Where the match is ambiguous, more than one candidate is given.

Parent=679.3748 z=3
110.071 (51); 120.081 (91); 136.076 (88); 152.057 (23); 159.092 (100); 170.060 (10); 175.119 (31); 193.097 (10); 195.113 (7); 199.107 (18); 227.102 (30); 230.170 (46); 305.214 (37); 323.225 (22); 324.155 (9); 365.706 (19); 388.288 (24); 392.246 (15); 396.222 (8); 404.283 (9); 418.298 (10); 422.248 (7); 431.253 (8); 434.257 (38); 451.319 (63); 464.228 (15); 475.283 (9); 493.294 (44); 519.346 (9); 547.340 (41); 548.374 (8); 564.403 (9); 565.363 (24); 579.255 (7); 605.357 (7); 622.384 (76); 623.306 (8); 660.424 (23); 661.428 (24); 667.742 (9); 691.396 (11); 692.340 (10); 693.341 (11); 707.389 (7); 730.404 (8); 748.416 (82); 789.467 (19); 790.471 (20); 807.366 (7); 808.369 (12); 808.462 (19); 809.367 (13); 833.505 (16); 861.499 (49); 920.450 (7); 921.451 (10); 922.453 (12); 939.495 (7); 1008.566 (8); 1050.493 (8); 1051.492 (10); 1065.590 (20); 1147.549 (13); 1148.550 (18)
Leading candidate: (+304.21)-STPTGLFGYWGNK(+304.21) (99%)
Formula: C83[13C]14H144N18[15N]4O25
Monoisotopic mass: 2035.1024 Da
Mass error: +0.1 ppm
Backbone bonds with an ion: 11 of 12
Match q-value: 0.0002
Residues whose order the peaks leave open: P3-T4
Ions assigned: imm(W) at 159.092; imm(F) at 120.081; imm(Y) at 136.076; b5 at 748.416; y3 at 622.384; y1 at 451.319; b6 at 861.499; b2 at 493.294; intact tag at 305.214; y2 at 565.363; b8 at 1065.590; y4 at 808.462; int(TP) at 199.107; a6 at 833.505; b1 at 392.246; b4 at 691.396; b2-H2O at 475.283; b5-H2O at 730.404; b7 at 1008.566; y4-NH3++ at 396.222; y3-NH3 at 605.357
Likely co-fragmented peptide: (+304.21)-EILEPPEIDLDASMR (3+, m/z 678.02): y1 at 175.119; y4 at 464.228; b2 at 547.340; y5 at 579.255; b3 at 660.424; y6 at 692.340; b4 at 789.467; y7 at 807.366; y8 at 920.450

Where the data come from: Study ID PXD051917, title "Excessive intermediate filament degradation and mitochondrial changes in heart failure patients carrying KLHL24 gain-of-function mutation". Derived from Homo sapiens. Digestion enzyme: trypsin. Instrument: Orbitrap Exploris 480; fragmentation: HCD.